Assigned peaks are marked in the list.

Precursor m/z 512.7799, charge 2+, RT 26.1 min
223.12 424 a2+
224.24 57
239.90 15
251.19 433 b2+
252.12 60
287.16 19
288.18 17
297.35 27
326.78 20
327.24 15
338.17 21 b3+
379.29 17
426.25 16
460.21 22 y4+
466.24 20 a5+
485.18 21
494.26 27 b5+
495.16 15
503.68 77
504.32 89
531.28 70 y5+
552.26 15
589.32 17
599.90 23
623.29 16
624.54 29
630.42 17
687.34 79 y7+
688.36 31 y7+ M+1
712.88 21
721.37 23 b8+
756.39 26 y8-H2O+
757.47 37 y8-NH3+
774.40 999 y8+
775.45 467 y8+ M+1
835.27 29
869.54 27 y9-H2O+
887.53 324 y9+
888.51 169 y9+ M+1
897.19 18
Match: HLSGVAGVER (0.99)
Modified residues: none
Calculated monoisotopic mass: 1023.5461 Da
Backbone bonds with an ion: 6 of 9
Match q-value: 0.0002
Observed mass: 1023.545 Da

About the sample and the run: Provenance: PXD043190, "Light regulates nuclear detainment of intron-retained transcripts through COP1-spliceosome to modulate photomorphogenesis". Organism: Arabidopsis thaliana. Peptides were produced with trypsin as the protease. These are HCD spectra acquired on Orbitrap Fusion. Fragments were measured at unit resolution, so match them within 0.5 m/z.